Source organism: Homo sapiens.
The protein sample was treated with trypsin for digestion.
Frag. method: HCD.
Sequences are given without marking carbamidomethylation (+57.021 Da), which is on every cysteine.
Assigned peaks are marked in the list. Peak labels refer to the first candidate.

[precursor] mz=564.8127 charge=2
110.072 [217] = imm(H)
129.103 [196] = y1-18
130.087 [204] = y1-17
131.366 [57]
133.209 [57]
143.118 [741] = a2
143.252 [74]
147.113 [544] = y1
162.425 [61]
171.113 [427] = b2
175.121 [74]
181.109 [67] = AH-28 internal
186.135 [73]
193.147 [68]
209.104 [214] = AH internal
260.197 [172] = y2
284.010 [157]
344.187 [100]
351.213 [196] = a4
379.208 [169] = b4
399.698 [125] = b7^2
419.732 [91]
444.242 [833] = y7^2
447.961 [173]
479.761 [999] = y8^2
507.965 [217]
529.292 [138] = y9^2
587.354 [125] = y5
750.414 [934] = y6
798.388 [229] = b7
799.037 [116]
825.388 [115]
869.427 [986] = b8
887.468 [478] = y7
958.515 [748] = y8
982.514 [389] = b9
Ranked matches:
1. AVAHYQQAIK (near certain, 99%)
Modifications: none; Molecular formula: C51H81N15O14; Monoisotopic mass: 1127.6087 Da; Explained intensity: 86%; Bond coverage: 8 of 9; Protein: Protein O-mannosyl-transferase TMTC1 (TMTC1, Q8IUR5); Organism: Homo sapiens; Residues the ladder does not order: none